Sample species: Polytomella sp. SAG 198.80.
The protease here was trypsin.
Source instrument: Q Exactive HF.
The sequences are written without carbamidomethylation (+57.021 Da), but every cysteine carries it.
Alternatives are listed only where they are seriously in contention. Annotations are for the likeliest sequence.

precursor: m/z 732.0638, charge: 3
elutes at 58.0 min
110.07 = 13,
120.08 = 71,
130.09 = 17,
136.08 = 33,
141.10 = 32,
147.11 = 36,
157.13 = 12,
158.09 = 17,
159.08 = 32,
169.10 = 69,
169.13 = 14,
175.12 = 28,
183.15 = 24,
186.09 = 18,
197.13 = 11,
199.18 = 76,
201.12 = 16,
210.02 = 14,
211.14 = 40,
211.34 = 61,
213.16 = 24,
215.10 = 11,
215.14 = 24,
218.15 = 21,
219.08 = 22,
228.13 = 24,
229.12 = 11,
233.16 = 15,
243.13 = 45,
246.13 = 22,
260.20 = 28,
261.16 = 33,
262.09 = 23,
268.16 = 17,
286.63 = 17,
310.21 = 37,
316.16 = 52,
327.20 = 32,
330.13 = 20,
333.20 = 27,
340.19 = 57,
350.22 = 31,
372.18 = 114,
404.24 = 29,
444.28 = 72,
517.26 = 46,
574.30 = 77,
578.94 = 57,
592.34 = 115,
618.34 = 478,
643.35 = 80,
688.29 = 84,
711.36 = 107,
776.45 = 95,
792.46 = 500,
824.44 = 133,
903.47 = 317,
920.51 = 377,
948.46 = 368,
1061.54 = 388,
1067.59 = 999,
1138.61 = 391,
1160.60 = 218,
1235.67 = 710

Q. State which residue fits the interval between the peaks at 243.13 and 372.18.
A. The difference is 129.05, which corresponds to glutamate (E), residue mass 129.04.

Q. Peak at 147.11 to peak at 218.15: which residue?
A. The spacing of 71.04 matches alanine (A), whose residue mass is 71.04.

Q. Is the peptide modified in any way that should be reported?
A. No, none.

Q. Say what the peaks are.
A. 1061.54 = y10 | 948.46 = y9 | 903.47 = b8-H2O | 1160.60 = y11 | 824.44 = b7 | 372.18 = b3 | 711.36 = b6 | 340.19 = int(EIP) | 243.13 = b2 | 310.21 = int(PLV) | 147.11 = y1 | 404.24 = y4 | 215.14 = a2 | 218.15 = y2 | 330.13 = int(DDV) | 130.09 = y1-NH3 | 201.12 = y2-NH3

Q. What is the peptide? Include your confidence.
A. IEEIPEIPLVLSDDVQSVAK
Certainty: 0.99
Alternatives: n/a

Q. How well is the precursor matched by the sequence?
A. With a calculated m/z of 732.0666, the error comes to -3.9 ppm.

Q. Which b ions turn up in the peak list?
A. b2, b3, b6 and b7.